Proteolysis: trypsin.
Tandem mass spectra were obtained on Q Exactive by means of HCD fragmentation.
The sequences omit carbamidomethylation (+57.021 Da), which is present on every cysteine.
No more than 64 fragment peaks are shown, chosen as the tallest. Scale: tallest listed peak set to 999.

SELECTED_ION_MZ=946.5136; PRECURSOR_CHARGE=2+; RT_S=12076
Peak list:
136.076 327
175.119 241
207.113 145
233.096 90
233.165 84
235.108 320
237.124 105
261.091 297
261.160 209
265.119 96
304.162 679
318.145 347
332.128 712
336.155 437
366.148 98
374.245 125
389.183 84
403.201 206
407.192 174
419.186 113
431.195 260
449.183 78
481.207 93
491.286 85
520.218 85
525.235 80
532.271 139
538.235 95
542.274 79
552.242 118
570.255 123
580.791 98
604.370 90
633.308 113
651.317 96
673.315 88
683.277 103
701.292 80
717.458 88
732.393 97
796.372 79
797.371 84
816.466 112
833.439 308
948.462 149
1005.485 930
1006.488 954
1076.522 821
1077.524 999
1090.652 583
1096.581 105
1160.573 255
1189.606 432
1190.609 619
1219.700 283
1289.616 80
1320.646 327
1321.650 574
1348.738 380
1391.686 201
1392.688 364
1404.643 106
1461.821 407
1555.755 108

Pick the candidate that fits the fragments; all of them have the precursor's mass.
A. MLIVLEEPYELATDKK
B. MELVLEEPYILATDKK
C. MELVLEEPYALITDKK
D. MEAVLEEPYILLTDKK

Option D: MEAVLEEPYILLTDKK.

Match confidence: 99%
Peak annotations: imm(Y) (136.076), a2 (233.096), b2 (261.091), b3 (332.128), a4 (403.201), b4 (431.195), y4 (491.286), y5 (604.370), b6 (673.315), y6 (717.458), y14^2 (816.466), y9 (1090.652), y10 (1219.700), y11 (1348.738), y12 (1461.821)
Looks chimeric with: YATYAMLAGDTSILDER (2+, m/z 945.45): y1 (175.119), b2 (235.108), y2 (304.162), b3 (336.155), y3 (419.186), y4 (532.271), b5 (570.255), b6 (701.292), y6 (732.393), y7 (833.439), y8 (948.462), y9 (1005.485), y10 (1076.522), y11 (1189.606), y12 (1320.646), y13 (1391.686)